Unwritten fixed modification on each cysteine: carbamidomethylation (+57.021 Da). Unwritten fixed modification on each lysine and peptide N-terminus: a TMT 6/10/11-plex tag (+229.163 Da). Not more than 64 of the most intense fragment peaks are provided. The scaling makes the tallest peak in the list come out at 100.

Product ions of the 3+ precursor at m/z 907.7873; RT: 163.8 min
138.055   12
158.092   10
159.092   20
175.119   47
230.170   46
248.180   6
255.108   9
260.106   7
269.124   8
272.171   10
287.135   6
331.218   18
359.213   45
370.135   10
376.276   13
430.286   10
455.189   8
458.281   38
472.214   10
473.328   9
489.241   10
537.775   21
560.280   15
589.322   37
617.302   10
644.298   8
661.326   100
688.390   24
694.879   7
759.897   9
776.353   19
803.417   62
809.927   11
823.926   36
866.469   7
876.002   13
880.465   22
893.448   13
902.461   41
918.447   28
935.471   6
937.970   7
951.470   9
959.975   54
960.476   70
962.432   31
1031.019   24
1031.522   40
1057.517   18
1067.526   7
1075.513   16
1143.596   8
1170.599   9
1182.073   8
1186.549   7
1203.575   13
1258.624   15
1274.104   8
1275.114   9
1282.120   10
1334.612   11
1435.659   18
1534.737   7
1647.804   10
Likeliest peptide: EVMVDDRLVTMQIWDTAGQER
ID confidence: 99%
Molecular formula: C113[13C]4H190N31[15N]O38S2
Theoretical neutral mass: 2720.3465 Da
Intensity explained: 84%
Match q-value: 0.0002
From protein: Ras-related protein Rab-7a (RAB7A, P51149)
Protein's organism: Homo sapiens
Neutral mass: 2720.340 Da
Peak assignments: 158.09: y1-NH3, 159.09: immonium W, 175.12: y1, 230.17: cleaved tag, 260.11: internal MQ, 287.14: y2-NH3, 331.22: a1, 359.21: b1, 430.29: a2, 458.28: b2, 472.21: y4-NH3, 489.24: y4, 537.78: b7++, 560.28: y5, 589.32: b3, 644.30: y6-NH3, 661.33: y6, 688.39: b4, 759.90: b11++, 776.35: y7, 803.42: b5, 823.93: b12++, 880.47: b13++, 893.45: y15-H2O++, 902.46: y15++, 918.45: b6, 951.47: y16-NH3++, 959.98: y16++, 960.48: y16++ M+1, 962.43: y8, 1031.02: b15++, 1031.52: b15++ M+1, 1057.52: b7-NH3, 1075.51: y9, 1170.60: b8-NH3, 1182.07: y20++, 1186.55: y10-NH3, 1203.58: y10, 1334.61: y11, 1435.66: y12, 1534.74: y13, 1647.80: y14

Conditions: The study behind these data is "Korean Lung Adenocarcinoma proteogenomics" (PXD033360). Taxon: Homo sapiens. Experimental condition: material: lung tissue; clinical group: never-smoker lung adenocarcinoma without EGFR or ALK alteration; extract: tryptic peptides, high-pH reversed-phase fraction, global proteome; fraction: 10. Enzyme used for proteolysis: trypsin. Data were collected with HCD fragmentation on Q Exactive.